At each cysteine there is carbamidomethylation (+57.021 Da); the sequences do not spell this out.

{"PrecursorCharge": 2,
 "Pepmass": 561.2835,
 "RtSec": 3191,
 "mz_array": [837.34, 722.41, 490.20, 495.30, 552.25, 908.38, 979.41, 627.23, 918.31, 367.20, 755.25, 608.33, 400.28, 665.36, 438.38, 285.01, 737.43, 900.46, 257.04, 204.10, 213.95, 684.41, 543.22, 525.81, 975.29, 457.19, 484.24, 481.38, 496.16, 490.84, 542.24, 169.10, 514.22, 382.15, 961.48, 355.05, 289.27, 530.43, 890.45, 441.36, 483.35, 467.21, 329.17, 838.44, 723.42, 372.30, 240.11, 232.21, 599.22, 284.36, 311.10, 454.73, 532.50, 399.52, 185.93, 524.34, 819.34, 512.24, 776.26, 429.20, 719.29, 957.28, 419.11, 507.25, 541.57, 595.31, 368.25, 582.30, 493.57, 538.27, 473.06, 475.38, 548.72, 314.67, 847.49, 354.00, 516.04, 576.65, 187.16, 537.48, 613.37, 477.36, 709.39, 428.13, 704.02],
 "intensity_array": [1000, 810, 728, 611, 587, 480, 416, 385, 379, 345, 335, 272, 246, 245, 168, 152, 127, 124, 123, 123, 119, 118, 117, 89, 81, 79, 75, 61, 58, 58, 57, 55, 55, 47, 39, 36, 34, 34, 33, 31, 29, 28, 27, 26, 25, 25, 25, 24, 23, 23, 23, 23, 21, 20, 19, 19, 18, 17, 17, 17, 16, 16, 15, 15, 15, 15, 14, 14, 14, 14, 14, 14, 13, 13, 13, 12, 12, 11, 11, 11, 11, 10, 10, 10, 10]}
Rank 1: AAAADGGIGAYGK
Match probability: 99%
Other possibilities: none
Chemical formula: C48H76N14O17 | Cleavages seen: 12 of 12 | Protein match: Major ampullate spidroin 3B variant 2 (MaSp3B2, A0A8X7BMF5) | Residues: 1021-1033 | Taxon: Trichonephila clavipes
Peaks accounted for: 204.10: y2; 367.20: y3; 438.38: y4; 495.30: y5; 608.33: y6; 665.36: y7; 722.41: y8; 837.34: y9; 908.38: y10; 454.73: y10++; 979.41: y11; 490.20: y11++; 525.81: y12++; 213.95: b3; 285.01: b4; 400.28: b5; 457.19: b6; 514.22: b7; 627.23: b8; 684.41: b9; 755.25: b10; 918.31: b11; 975.29: b12; 961.48: y11-H2O; 382.15: b5-H2O; 737.43: b10-H2O; 900.46: b11-H2O; 257.04: a4; 599.22: a8; 552.25: p-H2O++; 368.25: y3 13C; 723.42: y8 13C; 838.44: y9 13C

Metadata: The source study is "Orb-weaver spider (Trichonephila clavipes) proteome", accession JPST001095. The sample was taken from Trichonephila clavipes. Sample conditions: material: dragline silk. Peptides were produced with trypsin as the protease. For these measurements the instrument was LTQ Orbitrap. The fragment scans are low resolution (about ±0.5 m/z).